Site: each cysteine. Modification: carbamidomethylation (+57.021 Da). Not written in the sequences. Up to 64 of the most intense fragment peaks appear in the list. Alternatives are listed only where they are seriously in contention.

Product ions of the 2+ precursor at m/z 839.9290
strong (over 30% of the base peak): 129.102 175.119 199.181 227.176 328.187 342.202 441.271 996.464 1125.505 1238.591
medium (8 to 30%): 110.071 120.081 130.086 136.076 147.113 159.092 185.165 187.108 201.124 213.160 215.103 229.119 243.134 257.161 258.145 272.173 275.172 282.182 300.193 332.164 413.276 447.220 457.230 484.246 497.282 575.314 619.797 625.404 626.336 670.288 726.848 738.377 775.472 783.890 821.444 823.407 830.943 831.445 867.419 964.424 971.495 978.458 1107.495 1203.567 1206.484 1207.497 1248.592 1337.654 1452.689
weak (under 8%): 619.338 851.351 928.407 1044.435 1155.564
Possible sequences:
  ILDVLEEEYKGDQK: very strong, 99%
Elemental formula: C74H119N17O27
Precursor mass error: -1.6 ppm
Share of listed intensity explained: 67%
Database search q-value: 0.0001
Protein match: Adenylosuccinate synthetase (purA, A0A857DMI8)
Residues: 111-124
Precursor neutral mass: 1677.843 Da
Interpreted peaks: y1-H2O = 129.102; y1-NH3 = 130.086; Imm-Y = 136.076; y1 = 147.113; VL-CO internal = 185.165; DV-CO internal = 187.108; a2 = 199.181; LD-CO internal = 201.124; VL internal = 213.160; DV internal = 215.103; b2 = 227.176; LD internal = 229.119; LE internal = 243.134; y2-H2O = 257.161; y2-NH3 = 258.145; y2 = 275.172; LDV internal = 328.187; b3 = 342.202; a4 = 413.276; b4 = 441.271; y4 = 447.220; DVLE internal = 457.230; y5 = 575.314; y10++ = 619.797; y12++ = 726.848; y6 = 738.377; y7 = 867.419; y8-H2O = 978.458; y8 = 996.464; y9-H2O = 1107.495; y9 = 1125.505; y10 = 1238.591; y11 = 1337.654; y12 = 1452.689

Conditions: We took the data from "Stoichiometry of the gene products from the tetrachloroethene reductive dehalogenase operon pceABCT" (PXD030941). Species of origin: Dehalobacter restrictus. Protease used: trypsin. Instrument: Orbitrap Exploris 480, HCD.